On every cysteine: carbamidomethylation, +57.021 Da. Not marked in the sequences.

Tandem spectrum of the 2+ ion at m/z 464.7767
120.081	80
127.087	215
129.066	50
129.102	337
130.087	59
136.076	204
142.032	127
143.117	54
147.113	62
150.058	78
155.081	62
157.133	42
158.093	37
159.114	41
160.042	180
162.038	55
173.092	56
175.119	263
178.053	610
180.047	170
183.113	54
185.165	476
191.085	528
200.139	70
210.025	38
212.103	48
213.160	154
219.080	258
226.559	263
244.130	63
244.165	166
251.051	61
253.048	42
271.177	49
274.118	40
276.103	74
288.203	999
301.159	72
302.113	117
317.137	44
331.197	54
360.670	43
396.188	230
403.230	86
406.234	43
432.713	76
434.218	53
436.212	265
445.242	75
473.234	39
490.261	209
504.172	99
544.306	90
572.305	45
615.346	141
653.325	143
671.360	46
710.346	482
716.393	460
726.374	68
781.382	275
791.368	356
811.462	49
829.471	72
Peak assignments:
147.113 → y1 +K
244.165 → y2 +P
331.197 → y3 +S
445.242 → y4 +N
544.306 → y5 +V
615.346 → y6 +A
716.393 → y7 +T
829.471 → y8 +L
213.160 → b2 +VL
129.102 → y1-H2O
130.087 → y1-NH3
811.462 → y8-H2O
406.234 → y8-H2O 2+
185.165 → a2
Best hit: VLTAVNSPK
Confidence in the match: 0.99
Next best: none
Formula: C41H73N11O13
Calculated monoisotopic mass: 927.5389 Da
Explained intensity: 23%
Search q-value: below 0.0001
Precursor neutral mass: 927.539 Da
Peptide ends: one end was not made by the enzyme

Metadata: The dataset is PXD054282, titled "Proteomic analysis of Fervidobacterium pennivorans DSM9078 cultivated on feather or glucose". The sample analysed here came from Fervidobacterium pennivorans DSM 9078. Experimental condition: strain: DSM 9078; genome: CP003260. The sample was digested using trypsin. Spectra were acquired on Orbitrap Exploris 480.